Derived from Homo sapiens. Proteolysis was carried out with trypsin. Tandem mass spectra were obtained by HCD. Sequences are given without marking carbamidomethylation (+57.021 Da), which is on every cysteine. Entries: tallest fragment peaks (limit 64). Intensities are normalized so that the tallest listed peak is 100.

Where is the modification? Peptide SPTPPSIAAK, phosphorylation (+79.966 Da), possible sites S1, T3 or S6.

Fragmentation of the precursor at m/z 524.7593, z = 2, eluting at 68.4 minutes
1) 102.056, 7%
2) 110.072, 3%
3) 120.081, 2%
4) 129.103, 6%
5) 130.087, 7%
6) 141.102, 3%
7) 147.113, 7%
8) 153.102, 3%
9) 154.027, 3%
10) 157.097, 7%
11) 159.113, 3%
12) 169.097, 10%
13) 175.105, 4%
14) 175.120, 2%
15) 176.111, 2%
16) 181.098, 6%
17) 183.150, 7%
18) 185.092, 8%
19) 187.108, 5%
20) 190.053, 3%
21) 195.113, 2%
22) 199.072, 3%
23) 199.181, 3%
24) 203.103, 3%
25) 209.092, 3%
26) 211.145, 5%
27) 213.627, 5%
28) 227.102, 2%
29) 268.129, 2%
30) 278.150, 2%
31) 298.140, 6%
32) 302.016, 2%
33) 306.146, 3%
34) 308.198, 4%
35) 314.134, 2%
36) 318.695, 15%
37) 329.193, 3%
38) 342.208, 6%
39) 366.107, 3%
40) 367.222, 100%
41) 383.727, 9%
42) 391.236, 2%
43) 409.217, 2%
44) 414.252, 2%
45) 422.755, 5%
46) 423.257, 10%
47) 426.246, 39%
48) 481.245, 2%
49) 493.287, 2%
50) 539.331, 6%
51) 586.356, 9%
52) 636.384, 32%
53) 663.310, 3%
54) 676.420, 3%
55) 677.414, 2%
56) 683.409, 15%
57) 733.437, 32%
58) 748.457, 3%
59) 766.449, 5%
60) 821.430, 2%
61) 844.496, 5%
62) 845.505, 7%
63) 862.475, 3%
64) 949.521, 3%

Site: T3. Peptide: SPT[+79.9663]PPSIAAK. T3, not S1, is consistent with b2 at 185.092 and y9^2 at 481.245. The evidence from y7^2 at 342.208, y6 at 586.356 and y7 at 683.409 fits T3 and not S6.

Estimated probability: 99%
Matched peaks:
683.409 → y7
586.356 → y6
383.727 → y8-H3PO4^2
185.092 → b2
130.087 → y1-NH3
157.097 → a2
147.113 → y1
129.103 → y1-H2O
342.208 → y7^2
766.449 → y8-H3PO4
366.107 → b3
481.245 → y9^2
268.129 → b3-H3PO4